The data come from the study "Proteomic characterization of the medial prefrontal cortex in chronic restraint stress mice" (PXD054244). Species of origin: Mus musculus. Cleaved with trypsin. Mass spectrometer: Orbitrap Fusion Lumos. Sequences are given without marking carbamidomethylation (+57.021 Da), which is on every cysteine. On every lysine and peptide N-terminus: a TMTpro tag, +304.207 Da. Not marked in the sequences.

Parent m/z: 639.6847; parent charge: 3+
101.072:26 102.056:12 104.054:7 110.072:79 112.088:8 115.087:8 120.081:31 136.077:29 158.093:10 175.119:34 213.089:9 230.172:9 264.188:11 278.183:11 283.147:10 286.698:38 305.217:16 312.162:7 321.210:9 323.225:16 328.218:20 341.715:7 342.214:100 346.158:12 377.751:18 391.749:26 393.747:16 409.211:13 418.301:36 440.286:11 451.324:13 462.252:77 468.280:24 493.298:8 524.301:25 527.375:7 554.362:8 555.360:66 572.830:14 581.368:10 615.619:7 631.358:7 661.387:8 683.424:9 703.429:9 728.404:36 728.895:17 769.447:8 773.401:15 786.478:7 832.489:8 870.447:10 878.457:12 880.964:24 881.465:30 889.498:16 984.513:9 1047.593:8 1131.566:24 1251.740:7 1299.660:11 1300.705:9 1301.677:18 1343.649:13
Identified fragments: 175.119: y1+ +R, 462.252: y4+ +VGM, 773.401: y7+ +PVD, 870.447: y8+ +P, 1131.566: y11+ +FGG, 1343.649: y13+ +PD, 418.301: b1+ +L, 786.478: b4+ +RPD, 393.747: b4++, 1047.593: b7+ +FGG, 524.301: b7++, 572.830: b8++ +P, 728.404: b11++ +PVD, 158.093: y1-NH3+, 346.158: y3-NH3+, 769.447: b4-NH3+, 409.211: int PPVD, 104.054: imm(M), 112.088: imm(R-NH3), 120.081: imm(F), 305.217: tag ion
Possible peptides: {"LRPDFGGPPVDVGMR": "99%"}
Molecular formula: C79[13C]7H138N22[15N]2O23S
Theoretical neutral mass: 1916.0263 Da
Error: +3.1 ppm
Bond coverage: 7 of 14
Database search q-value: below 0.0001
Protein: Gamma-aminobutyric acid receptor subunit beta-1 (Gabrb1, P50571)
Protein's organism: Mus musculus
Neutral mass: 1916.032 Da